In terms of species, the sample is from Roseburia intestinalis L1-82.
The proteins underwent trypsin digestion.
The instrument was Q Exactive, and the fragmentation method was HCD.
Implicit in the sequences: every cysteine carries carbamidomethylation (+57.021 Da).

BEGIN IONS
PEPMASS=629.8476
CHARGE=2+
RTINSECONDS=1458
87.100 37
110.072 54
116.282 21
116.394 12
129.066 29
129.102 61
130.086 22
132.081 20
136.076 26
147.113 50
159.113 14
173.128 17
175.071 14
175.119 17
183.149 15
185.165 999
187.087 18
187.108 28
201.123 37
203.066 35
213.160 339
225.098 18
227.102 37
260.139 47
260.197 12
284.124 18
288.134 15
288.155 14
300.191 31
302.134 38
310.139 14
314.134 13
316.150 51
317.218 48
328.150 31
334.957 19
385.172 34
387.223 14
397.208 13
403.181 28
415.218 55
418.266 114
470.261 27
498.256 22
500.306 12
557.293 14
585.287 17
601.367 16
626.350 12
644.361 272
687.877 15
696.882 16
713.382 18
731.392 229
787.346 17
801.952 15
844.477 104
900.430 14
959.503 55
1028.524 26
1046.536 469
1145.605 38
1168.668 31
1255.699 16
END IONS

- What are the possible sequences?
  IVSDISPETGLK, 99%

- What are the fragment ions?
  y1-H2O at 129.102, y1-NH3 at 130.086, y1 at 147.113, internal VS-CO at 159.113, internal IS-CO at 173.128, internal SD-CO at 175.071, a2 at 185.165, internal VS at 187.108, internal IS at 201.123, internal SD at 203.066, b2 at 213.160, internal PE at 227.102, y2 at 260.197, internal VSD-H2O at 284.124, b3 at 300.191, internal VSD at 302.134, internal PET-H2O at 310.139, internal SPE at 314.134, internal SDI at 316.150, y3 at 317.218, internal PET at 328.150, internal PETG at 385.172, a4 at 387.223, b4-H2O at 397.208, internal SDIS at 403.181, b4 at 415.218, y4 at 418.266, internal PETGL at 498.256, y6-H2O at 626.350, y6 at 644.361, y7-H2O at 713.382, y7 at 731.392, y8 at 844.477, y9 at 959.503, y10-H2O at 1028.524, y10 at 1046.536, y11 at 1145.605

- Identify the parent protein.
  Stage 0 sporulation protein A homolog (cheV, C7G6V9), residues 146 to 157.

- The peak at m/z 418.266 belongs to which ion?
  Peak at m/z 418.266, assigned y4: the last 4 residues (TGLK), charge 1+.

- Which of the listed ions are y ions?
  y1, y2, y3, y4, y6, y7, y8, y9, y10 and y11.